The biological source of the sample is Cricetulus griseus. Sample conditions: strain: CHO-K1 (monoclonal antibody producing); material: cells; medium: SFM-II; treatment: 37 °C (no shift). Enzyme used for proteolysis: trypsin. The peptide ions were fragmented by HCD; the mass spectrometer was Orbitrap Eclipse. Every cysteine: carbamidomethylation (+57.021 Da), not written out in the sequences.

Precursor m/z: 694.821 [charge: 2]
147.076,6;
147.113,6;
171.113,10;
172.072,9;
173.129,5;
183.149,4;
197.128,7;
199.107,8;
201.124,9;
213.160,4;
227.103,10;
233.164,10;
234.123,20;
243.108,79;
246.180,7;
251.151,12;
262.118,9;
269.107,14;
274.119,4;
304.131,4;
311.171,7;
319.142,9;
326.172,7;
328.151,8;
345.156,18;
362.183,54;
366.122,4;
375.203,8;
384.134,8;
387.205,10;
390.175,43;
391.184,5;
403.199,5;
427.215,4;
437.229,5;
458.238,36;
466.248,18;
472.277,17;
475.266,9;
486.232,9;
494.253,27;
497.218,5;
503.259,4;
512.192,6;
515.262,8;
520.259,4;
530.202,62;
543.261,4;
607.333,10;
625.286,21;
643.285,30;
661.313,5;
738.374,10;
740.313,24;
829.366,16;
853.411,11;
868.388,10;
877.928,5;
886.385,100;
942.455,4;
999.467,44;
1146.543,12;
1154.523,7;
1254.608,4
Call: AGNFIGWLHMDGA
Confidence: 99%
Formula: C63H89N17O17S | Monoisotopic mass: 1387.6343 Da | Share of listed intensity explained: 64% | Backbone bonds with an ion: 7 of 12 | Neutral mass: 1387.627 Da | Termini: one end was not made by the enzyme | Residues the ladder does not order: A1-N3, H9-D11, G12-A13
Interpreted peaks: 147.076 -> y2; 171.113 -> IG internal; 172.072 -> GN internal; 234.123 -> NF-CO internal; 243.108 -> b3; 251.151 -> LH internal; 262.118 -> NF internal; 269.107 -> HM internal; 319.142 -> GNF internal; 362.183 -> a4; 375.203 -> NFI internal; 384.134 -> HMD internal; 390.175 -> b4; 437.229 -> WLH internal; 475.266 -> a5; 486.232 -> b5-NH3; 494.253 -> GWLH internal; 497.218 -> LHMD internal; 503.259 -> b5; 512.192 -> y5-H2O; 530.202 -> y5; 543.261 -> b6-NH3; 643.285 -> y6; 829.366 -> y7; 886.385 -> y8; 999.467 -> y9; 1146.543 -> y10